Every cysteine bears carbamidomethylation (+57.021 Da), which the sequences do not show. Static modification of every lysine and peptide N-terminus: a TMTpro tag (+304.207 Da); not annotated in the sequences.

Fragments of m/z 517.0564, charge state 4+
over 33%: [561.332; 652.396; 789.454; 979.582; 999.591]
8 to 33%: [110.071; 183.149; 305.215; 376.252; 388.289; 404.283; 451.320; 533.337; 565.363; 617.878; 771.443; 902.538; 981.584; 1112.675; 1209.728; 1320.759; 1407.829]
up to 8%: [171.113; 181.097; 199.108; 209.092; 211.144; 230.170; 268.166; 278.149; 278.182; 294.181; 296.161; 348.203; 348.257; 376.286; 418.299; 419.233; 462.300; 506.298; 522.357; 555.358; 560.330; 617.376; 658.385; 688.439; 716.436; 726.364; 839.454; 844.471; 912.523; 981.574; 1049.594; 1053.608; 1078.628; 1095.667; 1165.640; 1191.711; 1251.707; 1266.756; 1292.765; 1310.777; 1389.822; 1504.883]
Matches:
1. ANAPPTPLPLHSNK (99%)
Modified residues: only the fixed ones
Molecular formula: C81[13C]14H155N21[15N]4O25
Bonds covered: 12 of 13
Peak annotations: 110.071 immonium H, 171.113 int(PT-CO), 181.097 int(PT-H2O), 183.149 int(PL-CO), 199.108 int(PT), 211.144 int(PL), 278.149 int(PPT-H2O), 296.161 int(PPT), 305.215 cleaved tag, 348.203 int(PLH), 348.257 a1+, 376.252 b1+, 451.320 y1+, 462.300 a2+, 506.298 int(PPTPL), 533.337 a3+, 561.332 b3+, 565.363 y2+, 652.396 y3+, 658.385 b4+, 771.443 y4-H2O+, 789.454 y4+, 839.454 b6-NH3+, 902.538 y5+, 981.584 y6-H2O+, 999.591 y6+, 1049.594 b8-NH3+, 1112.675 y7+, 1191.711 y8-H2O+, 1209.728 y8+, 1292.765 y9-H2O+, 1310.777 y9+, 1389.822 y10-H2O+, 1407.829 y10+, 1504.883 y11+

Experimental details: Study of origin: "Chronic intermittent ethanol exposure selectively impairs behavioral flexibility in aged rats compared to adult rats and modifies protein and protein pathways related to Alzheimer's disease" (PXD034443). Origin (species): Rattus norvegicus. Recorded for this sample: material: hippocampus; time: young adult (8 weeks old at start); tmt mix: ethanol gavage and water gavage rats; fraction: 11. The peptides come from proteins digested with trypsin. Acquisition instrument: Q Exactive HF.